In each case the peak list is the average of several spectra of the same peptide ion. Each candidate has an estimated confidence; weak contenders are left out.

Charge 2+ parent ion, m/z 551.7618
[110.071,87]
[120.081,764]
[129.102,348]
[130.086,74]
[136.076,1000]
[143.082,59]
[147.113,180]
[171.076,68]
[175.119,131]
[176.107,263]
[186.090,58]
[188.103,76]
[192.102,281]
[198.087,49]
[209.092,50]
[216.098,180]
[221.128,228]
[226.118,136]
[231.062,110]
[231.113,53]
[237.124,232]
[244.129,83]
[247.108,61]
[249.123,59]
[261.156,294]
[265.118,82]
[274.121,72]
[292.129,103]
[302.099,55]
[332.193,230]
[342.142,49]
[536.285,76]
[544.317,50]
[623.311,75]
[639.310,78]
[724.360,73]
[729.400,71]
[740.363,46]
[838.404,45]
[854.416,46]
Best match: FTN(ox)TSGFANK
Estimated confidence: very high
Modifications: oxidation on N3
Chemical formula: C48H71N13O17
Calculated monoisotopic mass: 1101.5091 Da
Bond coverage: 7 of 9
Protein: Outer membrane porin F (ompF, P02931)
Order taken from the database: F1-T2, G6-F7
Matched peaks: imm. F 120.08; y1-H2O 129.10; y1-NH3 130.09; y1 147.11; a2 221.13; b2-H2O 231.11; y2-NH3 244.13; b2 249.12; y2 261.16; int(SGF-H2O) 274.12; int(SGF) 292.13; y3 332.19; y5 536.29; y6 623.31; y7 724.36

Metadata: Species of origin: Escherichia coli. MS/MS fragmentation: HCD.